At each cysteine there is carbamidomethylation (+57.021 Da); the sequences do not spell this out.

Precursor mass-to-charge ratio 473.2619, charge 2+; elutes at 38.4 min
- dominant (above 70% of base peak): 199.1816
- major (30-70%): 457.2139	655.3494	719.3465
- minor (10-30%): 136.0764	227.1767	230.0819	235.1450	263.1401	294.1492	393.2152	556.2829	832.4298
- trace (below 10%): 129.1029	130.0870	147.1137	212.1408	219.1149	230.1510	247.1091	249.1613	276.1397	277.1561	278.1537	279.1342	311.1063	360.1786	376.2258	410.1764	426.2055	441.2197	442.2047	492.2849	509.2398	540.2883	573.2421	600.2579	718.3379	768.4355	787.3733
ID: IIYVYM[+15.9949]K
Confidence: 80%
Other possibilities: ILYVYM[+15.9949]K (confidence 20%)
Observed mass: 944.509 Da
Fragment ions under the best match: 129.1029 (y1-H2O+) | 130.0870 (y1-NH3+) | 136.0764 (imm Y) | 147.1137 (y1+) | 199.1816 (a2+) | 227.1767 (b2+) | 230.1510 (y2-CH4SO+) | 235.1450 (int. YV-CO) | 249.1613 (int. IY-CO) | 263.1401 (int. YV) | 276.1397 (y2-H2O+) | 277.1561 (int. IY) | 294.1492 (y2+) | 311.1063 (int. YM[+15.9949]) | 360.1786 (y5++) | 376.2258 (int. IYV) | 393.2152 (y3-CH4SO+) | 410.1764 (int. VYM[+15.9949]) | 426.2055 (int. YVY) | 457.2139 (y3+) | 492.2849 (y4-CH4SO+) | 556.2829 (y4+) | 573.2421 (int. YVYM[+15.9949]) | 655.3494 (y5-CH4SO+) | 719.3465 (y5+) | 768.4355 (y6-CH4SO+) | 832.4298 (y6+)

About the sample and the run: The sample comes from Homo sapiens. Fragmentation: HCD.